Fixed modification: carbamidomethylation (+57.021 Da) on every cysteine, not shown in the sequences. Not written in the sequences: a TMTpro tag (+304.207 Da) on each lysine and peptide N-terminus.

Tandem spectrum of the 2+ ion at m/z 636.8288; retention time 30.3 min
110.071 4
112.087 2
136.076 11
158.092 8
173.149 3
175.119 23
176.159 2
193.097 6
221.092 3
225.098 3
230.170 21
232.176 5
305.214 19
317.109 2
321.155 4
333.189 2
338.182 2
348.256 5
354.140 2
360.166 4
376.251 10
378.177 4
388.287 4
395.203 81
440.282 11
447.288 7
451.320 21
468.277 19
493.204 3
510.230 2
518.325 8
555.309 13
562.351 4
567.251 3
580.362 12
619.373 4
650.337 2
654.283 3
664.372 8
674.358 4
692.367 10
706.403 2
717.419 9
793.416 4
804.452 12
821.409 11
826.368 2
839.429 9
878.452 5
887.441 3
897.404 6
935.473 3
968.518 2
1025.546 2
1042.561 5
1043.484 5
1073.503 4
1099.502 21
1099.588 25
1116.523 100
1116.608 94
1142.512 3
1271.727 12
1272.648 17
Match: AAATSGDGYR (very strong)
Modified residues: only the fixed ones; Chemical formula: C47[13C]7H86N14[15N]2O19; Matched intensity: 32%; Bonds covered: 9 of 9; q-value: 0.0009; Taxon: Mus musculus; Measured neutral mass: 1271.643 Da; Termini: one end was not made by the enzyme; Order not shown by the fragments: none
Identified fragments: y1 at 175.119; y2 at 338.182; y3 at 395.203; y4 at 510.230; y5 at 567.251; y6 at 654.283; y8 at 826.368; y9 at 897.404; b1 at 376.251; b2 at 447.288; b3 at 518.325; b4 at 619.373; b5 at 706.403; b7 at 878.452; b8 at 935.473; y1-NH3 at 158.092; y2-NH3 at 321.155; y4-NH3 at 493.204; a1 at 348.256; p at 1272.648; int. SGDG at 317.109; imm(R-NH3) at 112.087; imm(Y) at 136.076; cleaved tag at 305.214

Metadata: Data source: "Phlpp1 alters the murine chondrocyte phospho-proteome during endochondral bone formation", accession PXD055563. The sample derives from Mus musculus. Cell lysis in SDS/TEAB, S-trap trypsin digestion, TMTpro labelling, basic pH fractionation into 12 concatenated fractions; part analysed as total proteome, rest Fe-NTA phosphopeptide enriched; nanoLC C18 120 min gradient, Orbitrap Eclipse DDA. Sample details: material: chondrocytes; extract: total protein (unenriched); fraction: 05. Enzymatic digestion was performed using trypsin.